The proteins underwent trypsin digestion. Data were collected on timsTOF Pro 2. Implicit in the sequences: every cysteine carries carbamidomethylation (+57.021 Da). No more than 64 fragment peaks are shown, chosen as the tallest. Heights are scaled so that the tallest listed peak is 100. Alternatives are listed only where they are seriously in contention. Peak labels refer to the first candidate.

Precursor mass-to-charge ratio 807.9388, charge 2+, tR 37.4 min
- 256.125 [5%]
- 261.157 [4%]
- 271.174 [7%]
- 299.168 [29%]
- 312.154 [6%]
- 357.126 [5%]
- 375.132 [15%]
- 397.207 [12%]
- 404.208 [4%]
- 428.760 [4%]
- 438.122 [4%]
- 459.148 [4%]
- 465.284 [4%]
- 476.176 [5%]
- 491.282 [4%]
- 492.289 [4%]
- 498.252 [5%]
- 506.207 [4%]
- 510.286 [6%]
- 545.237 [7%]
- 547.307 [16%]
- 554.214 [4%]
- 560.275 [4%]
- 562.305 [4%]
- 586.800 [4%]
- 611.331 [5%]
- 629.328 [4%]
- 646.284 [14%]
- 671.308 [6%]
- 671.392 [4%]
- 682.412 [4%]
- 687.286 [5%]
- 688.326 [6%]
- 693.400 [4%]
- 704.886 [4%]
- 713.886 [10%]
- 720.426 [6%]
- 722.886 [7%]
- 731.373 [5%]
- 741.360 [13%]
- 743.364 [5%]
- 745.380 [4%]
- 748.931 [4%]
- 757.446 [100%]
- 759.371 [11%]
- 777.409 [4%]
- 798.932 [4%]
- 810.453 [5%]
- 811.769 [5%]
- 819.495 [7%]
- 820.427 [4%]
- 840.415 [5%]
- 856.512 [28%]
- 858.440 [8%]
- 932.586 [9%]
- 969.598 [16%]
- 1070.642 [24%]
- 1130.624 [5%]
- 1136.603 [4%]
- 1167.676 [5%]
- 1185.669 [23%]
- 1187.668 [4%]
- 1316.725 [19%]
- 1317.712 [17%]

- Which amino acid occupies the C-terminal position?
  Lysine, symbol K.

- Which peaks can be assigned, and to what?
  - 271.174: a3
- 299.168: b3
- 375.132: int QMD
- 397.207: int PLGE
- 428.760: y8 2+
- 476.176: int QMDT
- 545.237: b5
- 547.307: y5
- 646.284: b6
- 713.886: y13-H2O 2+
- 722.886: y13 2+
- 731.373: a7
- 741.360: b7-H2O
- 757.446: y7
- 759.371: b7
- 798.932: precursor-H2O 2+
- 856.512: y8
- 858.440: b8
- 969.598: y9
- 1070.642: y10
- 1185.669: y11

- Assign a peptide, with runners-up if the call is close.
  AVQMDTLVPLGELTK, very high

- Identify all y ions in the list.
  y5, y7, y8, y9, y10, y11 and y13.

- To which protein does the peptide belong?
  Protein unc-13 homolog D (Unc13d, B2RUP2), residues 610 to 624.